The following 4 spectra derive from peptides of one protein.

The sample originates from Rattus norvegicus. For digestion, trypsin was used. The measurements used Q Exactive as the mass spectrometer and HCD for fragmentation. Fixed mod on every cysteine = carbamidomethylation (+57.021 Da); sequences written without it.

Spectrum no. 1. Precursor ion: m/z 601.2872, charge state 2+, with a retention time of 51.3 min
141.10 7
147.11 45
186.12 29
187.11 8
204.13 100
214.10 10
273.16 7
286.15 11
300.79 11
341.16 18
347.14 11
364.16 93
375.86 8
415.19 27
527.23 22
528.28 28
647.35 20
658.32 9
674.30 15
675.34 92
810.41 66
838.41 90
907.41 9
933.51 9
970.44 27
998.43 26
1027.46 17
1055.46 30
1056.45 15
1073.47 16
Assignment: REEIFYCGK
Est. probability: 99%
Ion assignments: 147.11 = y1, 186.12 = y2-H2O, 187.11 = y2-NH3, 204.13 = y2, 286.15 = b2, 347.14 = y3-NH3, 364.16 = y3, 415.19 = b3, 527.23 = y4, 528.28 = b4, 647.35 = a5, 658.32 = b5-NH3, 674.30 = y5, 675.34 = b5, 810.41 = a6, 838.41 = b6, 998.43 = b7, 1027.46 = y8-H2O, 1055.46 = b8

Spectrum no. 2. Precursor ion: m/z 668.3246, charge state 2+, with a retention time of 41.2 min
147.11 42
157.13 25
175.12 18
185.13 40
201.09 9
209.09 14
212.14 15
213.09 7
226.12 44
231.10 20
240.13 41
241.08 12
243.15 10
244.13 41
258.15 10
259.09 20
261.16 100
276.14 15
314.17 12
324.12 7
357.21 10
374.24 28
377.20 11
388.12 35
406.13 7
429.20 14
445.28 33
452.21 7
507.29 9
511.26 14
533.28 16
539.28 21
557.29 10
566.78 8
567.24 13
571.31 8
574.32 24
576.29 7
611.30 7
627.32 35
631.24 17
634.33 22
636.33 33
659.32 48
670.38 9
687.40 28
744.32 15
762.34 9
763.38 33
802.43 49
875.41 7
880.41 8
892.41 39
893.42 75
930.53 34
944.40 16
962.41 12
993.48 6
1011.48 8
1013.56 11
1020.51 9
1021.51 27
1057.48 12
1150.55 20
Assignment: EEM(ox)KDIEALNK
Est. probability: 99%
Ion assignments: 147.11 = y1, 201.09 = int EA, 231.10 = a2, 241.08 = b2-H2O, 243.15 = y2-H2O, 244.13 = y2-NH3, 259.09 = b2, 261.16 = y2, 276.14 = int M(ox)K, 357.21 = y3-NH3, 374.24 = y3, 388.12 = b3-H2O, 406.13 = b3, 429.20 = int DIEA, 445.28 = y4, 507.29 = y9-CH4SO++, 539.28 = y9++, 557.29 = y5-NH3, 574.32 = y5, 631.24 = b5-H2O, 636.33 = p-CH4SO++, 659.32 = p-H2O++, 670.38 = y6-NH3, 687.40 = y6, 744.32 = b6-H2O, 762.34 = b6, 802.43 = y7, 930.53 = y8, 944.40 = b8-H2O, 962.41 = b8, 1013.56 = y9-CH4SO, 1057.48 = b9-H2O
Probably co-isolated: LAEKEETGVAMR (2+, m/z 667.34): 175.12 = y1, 185.13 = b2, 314.17 = b3, 377.20 = y3, 571.31 = b5, 634.33 = y6, 763.38 = y7, 892.41 = y8

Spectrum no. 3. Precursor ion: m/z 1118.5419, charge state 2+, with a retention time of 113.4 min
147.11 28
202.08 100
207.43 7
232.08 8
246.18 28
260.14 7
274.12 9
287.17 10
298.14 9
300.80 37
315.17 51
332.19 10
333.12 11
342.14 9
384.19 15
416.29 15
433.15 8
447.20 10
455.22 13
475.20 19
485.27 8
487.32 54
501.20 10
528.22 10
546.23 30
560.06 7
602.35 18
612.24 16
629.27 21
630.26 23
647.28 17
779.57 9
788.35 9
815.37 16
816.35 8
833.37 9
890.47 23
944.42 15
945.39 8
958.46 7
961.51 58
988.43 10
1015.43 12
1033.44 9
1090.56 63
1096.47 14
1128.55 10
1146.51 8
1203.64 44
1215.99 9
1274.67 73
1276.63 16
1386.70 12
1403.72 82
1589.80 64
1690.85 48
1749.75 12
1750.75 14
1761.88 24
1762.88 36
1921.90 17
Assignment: SNLCATWEALEACKDAGLVK
Est. probability: 99%
Ion assignments: 147.11 = y1, 202.08 = b2, 232.08 = int CA, 246.18 = y2, 274.12 = int LC, 287.17 = a3, 298.14 = b3-NH3, 315.17 = b3, 333.12 = int CAT, 416.29 = y4, 447.20 = a4, 475.20 = b4, 487.32 = y5, 528.22 = b5-H2O, 546.23 = b5, 602.35 = y6, 629.27 = b6-H2O, 630.26 = b6-NH3, 647.28 = b6, 815.37 = b7-H2O, 833.37 = b7, 890.47 = y8, 945.39 = b8-NH3, 961.51 = y9, 1015.43 = b9-H2O, 1033.44 = b9, 1090.56 = y10, 1146.51 = b10, 1203.64 = y11, 1274.67 = y12, 1386.70 = y13-NH3, 1403.72 = y13, 1589.80 = y14, 1690.85 = y15, 1749.75 = b15, 1750.75 = b15 13C, 1761.88 = y16, 1762.88 = y16 13C, 1921.90 = y17

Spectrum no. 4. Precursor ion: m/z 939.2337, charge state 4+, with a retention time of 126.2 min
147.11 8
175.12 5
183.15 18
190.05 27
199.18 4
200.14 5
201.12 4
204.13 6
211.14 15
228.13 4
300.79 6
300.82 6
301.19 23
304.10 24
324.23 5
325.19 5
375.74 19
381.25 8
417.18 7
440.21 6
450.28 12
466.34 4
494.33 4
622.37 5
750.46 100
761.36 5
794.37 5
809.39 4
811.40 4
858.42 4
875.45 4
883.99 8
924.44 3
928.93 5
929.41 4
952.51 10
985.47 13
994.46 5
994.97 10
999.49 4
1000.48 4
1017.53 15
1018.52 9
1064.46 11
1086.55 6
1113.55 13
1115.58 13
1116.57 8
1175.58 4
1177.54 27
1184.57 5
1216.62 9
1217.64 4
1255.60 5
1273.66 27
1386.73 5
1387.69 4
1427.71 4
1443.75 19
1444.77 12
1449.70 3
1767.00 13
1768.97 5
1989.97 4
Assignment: (ac)-M(ox)NLSTANHHIPLNDGNSIPIIGLGTYSDPRPVPGK
Est. probability: 99%
Ion assignments: 147.11 = y1, 183.15 = int IP-CO, 190.05 = b1, 200.14 = int NL-CO, 201.12 = int LS, 204.13 = y2, 211.14 = int IP, 228.13 = int NL, 301.19 = y3, 304.10 = b2, 324.23 = int IPL, 325.19 = int PLN, 375.74 = y7++, 381.25 = int PIIG, 417.18 = b3, 440.21 = b4-CH4SO, 450.28 = int PRPV, 494.33 = int PIIGL, 750.46 = y7, 883.99 = y17++, 928.93 = b17-H2O++, 929.41 = b17-NH3++, 952.51 = y9, 985.47 = b18-H2O++, 994.46 = b18++, 994.97 = b18++ 13C, 1064.46 = b9, 1086.55 = b30+++, 1113.55 = b10-CH4SO, 1115.58 = y10, 1175.58 = b22-H2O++, 1177.54 = b10, 1184.57 = b22++, 1216.62 = y11, 1273.66 = y12, 1386.73 = y13, 1387.69 = b12, 1443.75 = y14, 1767.00 = y17

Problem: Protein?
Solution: Aldo-keto reductase family 1 member D1 (Akr1d1, P31210).

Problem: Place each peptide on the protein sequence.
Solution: MNLSTANHHIPLNDGNSIPIIGLGTYSDPRPVPGK (1-35), REEIFYCGK (78-86), SNLCATWEALEACKDAGLVK (144-163), EEMKDIEALNK (294-304).

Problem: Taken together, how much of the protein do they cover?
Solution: They cover 75 of 326 residues (23%).